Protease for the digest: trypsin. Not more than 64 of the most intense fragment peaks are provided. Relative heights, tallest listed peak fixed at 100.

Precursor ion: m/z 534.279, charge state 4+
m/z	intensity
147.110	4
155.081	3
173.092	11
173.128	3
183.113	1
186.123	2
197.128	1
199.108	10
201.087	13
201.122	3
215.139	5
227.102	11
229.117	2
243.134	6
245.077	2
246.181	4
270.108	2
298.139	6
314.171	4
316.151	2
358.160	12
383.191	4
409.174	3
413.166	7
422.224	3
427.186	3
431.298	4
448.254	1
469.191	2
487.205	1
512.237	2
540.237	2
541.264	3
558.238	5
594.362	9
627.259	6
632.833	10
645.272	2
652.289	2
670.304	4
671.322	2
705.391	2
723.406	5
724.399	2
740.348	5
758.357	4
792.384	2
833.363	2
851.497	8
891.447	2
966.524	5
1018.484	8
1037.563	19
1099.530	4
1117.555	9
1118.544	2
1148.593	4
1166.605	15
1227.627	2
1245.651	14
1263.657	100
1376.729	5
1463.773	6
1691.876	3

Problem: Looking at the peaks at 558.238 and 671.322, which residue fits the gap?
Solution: The spacing comes out at 113.084. That corresponds to leucine or isoleucine (L/I), residue mass 113.084.

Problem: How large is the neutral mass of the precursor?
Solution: Neutral mass: 2133.087 Da; formula: (m/z − 1.00728) × 4.

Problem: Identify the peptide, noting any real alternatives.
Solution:
#1 AELEDLSLPEADKEYGKVK | secure, 99%

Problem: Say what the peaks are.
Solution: 1263.657 is y11, 1037.563 is y9, 1166.605 is y10, 1245.651 is y11-H2O, 201.087 is b2, 358.160 is int. LED, 173.092 is a2, 227.102 is int. PE, 199.108 is int. PE-CO, 594.362 is y5, 851.497 is y7, 413.166 is int. PEAD, 298.139 is int. PEA, 1463.773 is y13, 243.134 is int. EL, 558.238 is b5, 215.139 is int. EL-CO, 966.524 is y8, 723.406 is y6, 1376.729 is y12, 740.348 is b7-H2O, 1148.593 is y10-H2O, 758.357 is b7, 670.304 is int. PEADKE, 246.181 is y2, 314.171 is b3, 431.298 is y4, 173.128 is int. LS-CO, 201.122 is int. LS, 541.264 is int. PEADK, 1691.876 is y15, 316.151 is int. DLS, 671.322 is b6, 245.077 is int. ED, 705.391 is y6-H2O, 186.123 is int. GK, 229.117 is int. DL, 448.254 is int. YGKV, 487.205 is int. ELED, 183.113 is int. LS-H2O

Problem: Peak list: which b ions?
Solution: b2, b3, b5, b6 and b7.

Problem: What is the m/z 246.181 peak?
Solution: What appears at m/z 246.181 is y2, namely the last 2 residues (VK), charge 1+.

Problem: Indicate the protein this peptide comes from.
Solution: Carboxypeptidase (SMACR_01911, A0A8S8ZX07), residues 496 to 514.